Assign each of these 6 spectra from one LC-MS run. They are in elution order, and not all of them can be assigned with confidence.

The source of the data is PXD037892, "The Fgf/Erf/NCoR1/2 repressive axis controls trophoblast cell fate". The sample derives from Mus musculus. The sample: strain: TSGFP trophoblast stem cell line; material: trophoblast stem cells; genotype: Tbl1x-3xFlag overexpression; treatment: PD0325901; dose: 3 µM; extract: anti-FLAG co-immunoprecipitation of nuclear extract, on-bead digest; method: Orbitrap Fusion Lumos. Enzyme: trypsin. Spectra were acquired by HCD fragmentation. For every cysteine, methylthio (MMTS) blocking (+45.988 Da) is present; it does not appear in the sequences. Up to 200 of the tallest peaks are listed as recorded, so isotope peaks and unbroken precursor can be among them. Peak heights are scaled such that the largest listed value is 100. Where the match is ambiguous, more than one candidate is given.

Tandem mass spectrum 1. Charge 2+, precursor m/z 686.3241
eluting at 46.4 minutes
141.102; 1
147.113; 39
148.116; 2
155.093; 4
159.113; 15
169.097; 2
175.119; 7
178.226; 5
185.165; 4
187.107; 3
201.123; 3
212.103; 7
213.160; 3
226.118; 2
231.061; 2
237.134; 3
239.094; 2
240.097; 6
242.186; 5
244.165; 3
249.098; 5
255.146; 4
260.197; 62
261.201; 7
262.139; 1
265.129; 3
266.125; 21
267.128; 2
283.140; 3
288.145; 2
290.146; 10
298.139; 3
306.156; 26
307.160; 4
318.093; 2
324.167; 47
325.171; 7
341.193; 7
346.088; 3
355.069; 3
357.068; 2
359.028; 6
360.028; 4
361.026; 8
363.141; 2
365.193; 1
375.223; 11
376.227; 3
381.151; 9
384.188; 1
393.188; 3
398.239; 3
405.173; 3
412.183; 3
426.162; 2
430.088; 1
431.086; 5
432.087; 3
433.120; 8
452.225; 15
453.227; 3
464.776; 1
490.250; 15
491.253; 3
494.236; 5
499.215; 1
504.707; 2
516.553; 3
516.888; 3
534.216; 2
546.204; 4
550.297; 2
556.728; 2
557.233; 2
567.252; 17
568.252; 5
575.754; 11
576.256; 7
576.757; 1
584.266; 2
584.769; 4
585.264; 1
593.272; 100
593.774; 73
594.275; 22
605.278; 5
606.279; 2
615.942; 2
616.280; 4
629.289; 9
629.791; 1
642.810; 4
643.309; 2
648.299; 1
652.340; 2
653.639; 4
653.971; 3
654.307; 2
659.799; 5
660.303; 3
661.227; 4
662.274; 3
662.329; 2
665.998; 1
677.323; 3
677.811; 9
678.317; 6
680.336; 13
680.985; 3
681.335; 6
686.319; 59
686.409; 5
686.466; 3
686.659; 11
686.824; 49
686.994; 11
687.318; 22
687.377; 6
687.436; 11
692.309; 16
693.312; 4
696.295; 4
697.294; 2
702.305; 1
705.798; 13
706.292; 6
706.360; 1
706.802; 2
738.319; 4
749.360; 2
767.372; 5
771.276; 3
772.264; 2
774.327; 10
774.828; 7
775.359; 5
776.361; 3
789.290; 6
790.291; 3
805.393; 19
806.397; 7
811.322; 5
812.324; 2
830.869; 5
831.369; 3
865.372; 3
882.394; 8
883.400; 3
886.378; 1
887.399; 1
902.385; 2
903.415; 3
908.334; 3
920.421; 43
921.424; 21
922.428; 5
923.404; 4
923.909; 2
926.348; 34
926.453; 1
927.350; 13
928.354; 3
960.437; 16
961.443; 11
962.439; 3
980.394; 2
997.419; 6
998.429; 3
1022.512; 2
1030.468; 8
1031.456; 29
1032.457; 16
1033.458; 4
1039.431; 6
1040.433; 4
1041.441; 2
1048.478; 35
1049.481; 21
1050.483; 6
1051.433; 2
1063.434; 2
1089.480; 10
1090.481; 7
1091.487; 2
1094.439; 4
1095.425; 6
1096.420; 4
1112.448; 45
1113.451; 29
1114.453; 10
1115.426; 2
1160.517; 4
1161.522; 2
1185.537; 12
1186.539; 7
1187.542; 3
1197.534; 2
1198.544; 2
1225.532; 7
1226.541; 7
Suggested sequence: no reliable match

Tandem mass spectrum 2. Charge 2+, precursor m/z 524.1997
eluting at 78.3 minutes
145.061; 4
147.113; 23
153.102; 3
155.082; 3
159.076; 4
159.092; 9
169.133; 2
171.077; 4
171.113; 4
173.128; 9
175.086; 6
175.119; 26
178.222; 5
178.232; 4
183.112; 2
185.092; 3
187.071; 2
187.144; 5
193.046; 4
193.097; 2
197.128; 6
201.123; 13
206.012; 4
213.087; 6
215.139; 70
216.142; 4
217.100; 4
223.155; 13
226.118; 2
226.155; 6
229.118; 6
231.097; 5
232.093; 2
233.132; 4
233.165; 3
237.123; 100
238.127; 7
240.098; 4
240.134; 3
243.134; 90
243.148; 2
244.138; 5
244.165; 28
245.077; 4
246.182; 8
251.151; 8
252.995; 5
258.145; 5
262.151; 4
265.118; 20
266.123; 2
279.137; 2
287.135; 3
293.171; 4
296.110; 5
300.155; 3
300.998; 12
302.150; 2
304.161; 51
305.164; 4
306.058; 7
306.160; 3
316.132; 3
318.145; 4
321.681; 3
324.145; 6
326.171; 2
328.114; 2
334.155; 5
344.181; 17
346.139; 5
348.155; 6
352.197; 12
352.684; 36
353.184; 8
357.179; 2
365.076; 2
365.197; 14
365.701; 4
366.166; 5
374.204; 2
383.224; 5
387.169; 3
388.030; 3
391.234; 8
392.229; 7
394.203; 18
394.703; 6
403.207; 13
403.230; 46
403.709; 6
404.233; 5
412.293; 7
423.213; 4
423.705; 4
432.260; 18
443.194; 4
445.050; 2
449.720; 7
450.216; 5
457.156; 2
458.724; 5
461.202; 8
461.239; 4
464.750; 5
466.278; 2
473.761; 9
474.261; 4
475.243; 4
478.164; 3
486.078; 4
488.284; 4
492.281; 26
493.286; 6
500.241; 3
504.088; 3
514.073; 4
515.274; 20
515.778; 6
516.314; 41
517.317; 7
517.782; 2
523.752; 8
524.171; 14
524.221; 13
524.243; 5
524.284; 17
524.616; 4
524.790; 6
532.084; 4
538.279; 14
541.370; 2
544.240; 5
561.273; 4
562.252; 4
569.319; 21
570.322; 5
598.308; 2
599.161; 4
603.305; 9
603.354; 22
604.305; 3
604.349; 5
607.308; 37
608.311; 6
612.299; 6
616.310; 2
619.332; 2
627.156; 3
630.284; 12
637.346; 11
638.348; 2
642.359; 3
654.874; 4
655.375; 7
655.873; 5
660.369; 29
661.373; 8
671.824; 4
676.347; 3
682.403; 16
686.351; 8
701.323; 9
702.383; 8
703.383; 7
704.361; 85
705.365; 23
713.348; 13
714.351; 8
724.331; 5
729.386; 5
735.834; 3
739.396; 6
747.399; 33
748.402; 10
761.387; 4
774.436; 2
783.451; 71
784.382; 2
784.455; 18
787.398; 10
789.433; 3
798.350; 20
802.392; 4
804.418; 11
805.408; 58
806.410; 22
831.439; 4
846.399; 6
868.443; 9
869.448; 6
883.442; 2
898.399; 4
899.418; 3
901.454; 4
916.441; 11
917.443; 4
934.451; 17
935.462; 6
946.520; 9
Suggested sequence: unknown

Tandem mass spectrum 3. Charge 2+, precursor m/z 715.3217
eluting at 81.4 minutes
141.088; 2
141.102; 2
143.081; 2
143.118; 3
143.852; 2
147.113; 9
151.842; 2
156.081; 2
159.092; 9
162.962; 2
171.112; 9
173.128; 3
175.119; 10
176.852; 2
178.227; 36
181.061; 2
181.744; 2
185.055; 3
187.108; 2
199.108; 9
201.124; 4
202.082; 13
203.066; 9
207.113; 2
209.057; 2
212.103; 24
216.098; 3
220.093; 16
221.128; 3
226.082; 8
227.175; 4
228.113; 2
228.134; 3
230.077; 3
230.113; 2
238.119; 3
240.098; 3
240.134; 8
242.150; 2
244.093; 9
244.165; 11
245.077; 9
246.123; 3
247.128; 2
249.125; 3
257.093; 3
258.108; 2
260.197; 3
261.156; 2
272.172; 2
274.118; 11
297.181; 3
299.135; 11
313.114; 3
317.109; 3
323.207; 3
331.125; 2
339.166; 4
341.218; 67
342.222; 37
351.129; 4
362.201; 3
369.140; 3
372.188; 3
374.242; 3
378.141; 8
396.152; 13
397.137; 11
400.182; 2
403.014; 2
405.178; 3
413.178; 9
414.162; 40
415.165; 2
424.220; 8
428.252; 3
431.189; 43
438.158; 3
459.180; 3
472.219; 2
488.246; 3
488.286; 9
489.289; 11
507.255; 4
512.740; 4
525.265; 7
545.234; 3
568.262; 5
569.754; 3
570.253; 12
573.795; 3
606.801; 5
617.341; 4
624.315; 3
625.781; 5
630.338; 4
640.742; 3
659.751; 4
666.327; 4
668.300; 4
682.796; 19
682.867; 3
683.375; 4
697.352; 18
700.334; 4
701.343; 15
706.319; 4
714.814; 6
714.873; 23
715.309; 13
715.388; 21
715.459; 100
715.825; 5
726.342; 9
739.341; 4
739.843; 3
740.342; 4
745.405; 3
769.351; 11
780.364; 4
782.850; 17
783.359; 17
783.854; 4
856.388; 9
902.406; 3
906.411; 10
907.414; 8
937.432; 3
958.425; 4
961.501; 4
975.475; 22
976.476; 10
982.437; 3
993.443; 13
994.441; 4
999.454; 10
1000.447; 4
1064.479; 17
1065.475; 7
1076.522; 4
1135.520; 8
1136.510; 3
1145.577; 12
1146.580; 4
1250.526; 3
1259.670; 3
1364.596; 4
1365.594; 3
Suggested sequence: unassigned

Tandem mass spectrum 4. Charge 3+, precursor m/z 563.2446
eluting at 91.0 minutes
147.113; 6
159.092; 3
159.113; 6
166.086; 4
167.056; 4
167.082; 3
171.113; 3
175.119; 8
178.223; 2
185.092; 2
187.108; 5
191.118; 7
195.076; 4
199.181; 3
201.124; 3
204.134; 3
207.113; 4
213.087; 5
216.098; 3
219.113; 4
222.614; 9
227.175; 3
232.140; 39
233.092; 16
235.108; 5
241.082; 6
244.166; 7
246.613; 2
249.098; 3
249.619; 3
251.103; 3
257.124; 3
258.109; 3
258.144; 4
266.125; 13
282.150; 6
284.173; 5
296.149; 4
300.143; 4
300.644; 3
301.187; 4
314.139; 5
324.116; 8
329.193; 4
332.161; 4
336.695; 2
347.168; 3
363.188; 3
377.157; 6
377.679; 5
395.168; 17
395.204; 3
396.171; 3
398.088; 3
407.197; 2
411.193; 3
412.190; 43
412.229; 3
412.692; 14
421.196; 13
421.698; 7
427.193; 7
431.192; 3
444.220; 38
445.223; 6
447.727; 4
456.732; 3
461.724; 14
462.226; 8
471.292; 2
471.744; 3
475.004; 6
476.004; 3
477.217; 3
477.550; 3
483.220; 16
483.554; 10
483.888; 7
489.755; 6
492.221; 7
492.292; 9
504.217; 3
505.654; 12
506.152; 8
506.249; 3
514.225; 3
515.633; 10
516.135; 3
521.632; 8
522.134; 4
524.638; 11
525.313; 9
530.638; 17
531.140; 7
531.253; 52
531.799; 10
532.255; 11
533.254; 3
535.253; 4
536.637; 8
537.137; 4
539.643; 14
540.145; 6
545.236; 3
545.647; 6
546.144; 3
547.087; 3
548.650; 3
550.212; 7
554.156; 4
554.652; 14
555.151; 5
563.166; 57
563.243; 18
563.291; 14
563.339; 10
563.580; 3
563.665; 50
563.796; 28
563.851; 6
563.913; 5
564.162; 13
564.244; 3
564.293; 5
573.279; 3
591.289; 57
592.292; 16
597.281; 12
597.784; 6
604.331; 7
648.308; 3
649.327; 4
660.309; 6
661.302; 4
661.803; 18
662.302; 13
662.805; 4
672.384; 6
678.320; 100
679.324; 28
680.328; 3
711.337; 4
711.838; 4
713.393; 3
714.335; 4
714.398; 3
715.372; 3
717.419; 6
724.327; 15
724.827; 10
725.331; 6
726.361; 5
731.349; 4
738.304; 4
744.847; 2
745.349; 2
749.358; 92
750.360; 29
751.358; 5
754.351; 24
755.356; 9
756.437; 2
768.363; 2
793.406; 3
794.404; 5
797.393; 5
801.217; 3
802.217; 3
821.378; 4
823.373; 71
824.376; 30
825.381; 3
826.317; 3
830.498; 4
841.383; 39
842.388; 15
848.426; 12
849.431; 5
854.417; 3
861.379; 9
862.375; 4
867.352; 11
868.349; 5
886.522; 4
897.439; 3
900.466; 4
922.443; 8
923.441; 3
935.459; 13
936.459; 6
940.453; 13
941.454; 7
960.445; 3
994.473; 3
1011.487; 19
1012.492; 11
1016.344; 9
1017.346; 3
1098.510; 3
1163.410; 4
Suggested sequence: no reliable match

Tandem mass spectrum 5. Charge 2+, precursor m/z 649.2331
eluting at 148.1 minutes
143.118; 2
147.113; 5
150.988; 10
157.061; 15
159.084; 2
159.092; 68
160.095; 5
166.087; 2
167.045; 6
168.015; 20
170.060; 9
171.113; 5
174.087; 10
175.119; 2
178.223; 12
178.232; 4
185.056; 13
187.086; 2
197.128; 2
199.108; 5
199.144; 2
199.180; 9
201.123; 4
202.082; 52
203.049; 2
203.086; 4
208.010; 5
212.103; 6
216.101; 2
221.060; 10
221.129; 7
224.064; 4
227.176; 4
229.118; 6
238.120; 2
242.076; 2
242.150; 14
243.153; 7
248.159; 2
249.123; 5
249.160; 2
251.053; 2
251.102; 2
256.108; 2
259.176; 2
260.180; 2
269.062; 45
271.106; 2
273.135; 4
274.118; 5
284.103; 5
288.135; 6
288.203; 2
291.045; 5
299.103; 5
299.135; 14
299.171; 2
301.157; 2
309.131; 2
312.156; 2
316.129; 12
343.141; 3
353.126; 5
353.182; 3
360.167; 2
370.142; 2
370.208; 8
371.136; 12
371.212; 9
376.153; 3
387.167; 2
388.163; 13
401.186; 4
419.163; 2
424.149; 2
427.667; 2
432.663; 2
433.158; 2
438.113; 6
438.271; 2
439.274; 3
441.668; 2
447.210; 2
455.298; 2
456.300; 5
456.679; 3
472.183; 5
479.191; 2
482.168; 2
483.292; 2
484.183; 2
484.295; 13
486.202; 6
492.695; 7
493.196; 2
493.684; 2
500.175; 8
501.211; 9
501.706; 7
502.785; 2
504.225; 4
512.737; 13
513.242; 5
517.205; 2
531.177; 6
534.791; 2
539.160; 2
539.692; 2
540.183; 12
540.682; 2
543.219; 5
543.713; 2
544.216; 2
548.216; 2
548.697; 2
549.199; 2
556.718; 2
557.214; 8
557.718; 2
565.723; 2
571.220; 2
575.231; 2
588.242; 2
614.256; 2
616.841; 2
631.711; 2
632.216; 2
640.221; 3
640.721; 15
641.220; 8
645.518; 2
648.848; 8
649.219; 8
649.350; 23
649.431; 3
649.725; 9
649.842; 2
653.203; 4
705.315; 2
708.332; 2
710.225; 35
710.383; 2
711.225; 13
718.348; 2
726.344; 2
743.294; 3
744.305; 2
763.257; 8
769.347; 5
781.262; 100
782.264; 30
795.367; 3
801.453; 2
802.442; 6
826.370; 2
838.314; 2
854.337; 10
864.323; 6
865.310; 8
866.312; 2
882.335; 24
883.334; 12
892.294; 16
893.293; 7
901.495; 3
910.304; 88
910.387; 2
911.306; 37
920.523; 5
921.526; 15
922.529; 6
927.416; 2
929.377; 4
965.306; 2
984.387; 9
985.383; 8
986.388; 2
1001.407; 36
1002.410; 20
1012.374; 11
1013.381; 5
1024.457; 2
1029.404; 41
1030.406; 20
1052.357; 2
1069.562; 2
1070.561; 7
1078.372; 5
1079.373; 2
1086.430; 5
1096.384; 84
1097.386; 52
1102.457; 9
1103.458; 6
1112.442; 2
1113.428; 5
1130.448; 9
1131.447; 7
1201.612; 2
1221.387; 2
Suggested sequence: no peptide assigned

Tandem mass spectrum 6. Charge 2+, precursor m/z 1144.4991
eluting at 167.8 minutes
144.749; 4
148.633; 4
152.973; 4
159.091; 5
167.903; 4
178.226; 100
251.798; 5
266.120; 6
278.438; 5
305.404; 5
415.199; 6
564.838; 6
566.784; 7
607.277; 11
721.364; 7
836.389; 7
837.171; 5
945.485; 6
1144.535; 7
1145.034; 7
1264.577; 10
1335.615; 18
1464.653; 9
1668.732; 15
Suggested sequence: VEEDFGFEADEALDSSWVSR (very likely)
Assigned peaks:
| m/z | ion |
|---|---|
| 159.091 | imm. W |
| 721.364 | y6 |
| 836.389 | y7 |
| 1264.577 | y11 |
| 1335.615 | y12 |
| 1464.653 | y13 |
| 1668.732 | y15 |